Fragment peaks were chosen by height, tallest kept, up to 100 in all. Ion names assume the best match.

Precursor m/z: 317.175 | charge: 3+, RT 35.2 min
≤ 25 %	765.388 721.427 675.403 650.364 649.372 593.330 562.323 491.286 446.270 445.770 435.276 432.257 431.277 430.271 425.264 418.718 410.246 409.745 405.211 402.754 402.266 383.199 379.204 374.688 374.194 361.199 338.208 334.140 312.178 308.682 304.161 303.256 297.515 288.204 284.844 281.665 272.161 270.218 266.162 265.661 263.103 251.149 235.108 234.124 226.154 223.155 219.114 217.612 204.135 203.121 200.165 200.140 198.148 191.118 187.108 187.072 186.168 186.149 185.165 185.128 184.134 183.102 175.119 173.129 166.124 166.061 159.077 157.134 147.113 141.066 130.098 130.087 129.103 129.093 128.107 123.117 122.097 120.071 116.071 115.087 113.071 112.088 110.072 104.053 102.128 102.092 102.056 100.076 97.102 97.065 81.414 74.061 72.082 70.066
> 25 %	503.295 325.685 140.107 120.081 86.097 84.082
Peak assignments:
y1 175.119
y2 304.161
y3 432.257
y4 503.295
y5 650.364
y5++ 325.685
y6 765.388
y6++ 383.199
y7++ 418.718
b2 185.128
y6-H2O++ 374.194
y6-NH3++ 374.688
a2 157.134
a3 272.161
internal AD-CO 159.077
internal AD 187.072
internal FA-CO 191.118
internal AK 200.140
internal FA 219.114
internal DF-CO 235.108
internal DF 263.103
internal ADF 334.140
immonium K-NH3 84.082
immonium L/I 86.097
immonium E 102.056
immonium R-NH3 112.088
immonium F 120.081
Best hit: LADFAKER (99%)
Modified residues: none
Chemical formula: C42H68N12O13
Monoisotopic mass: 948.5029 Da
Cleavages seen: 7 of 7
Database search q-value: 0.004
Protein match: Adenylosuccinate lyase (ADSL, P30566)
Residues: 142-149
Residues the ladder does not order: none

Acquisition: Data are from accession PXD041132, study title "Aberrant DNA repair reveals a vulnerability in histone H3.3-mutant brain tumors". Organism of origin: Homo sapiens. Total extracts run on SDS-PAGE; histone and SNAP-H3.3 bands excised, propionylated, trypsin digested, C8 StageTip cleaned; C18 nanoLC 50-min gradient, Q Exactive HF DDA top10. Recorded for this sample: strain: U2OS; material: cells (histone gel bands from total extract). The enzyme used for digestion was trypsin. Fragmentation: HCD; instrument: Q Exactive HF.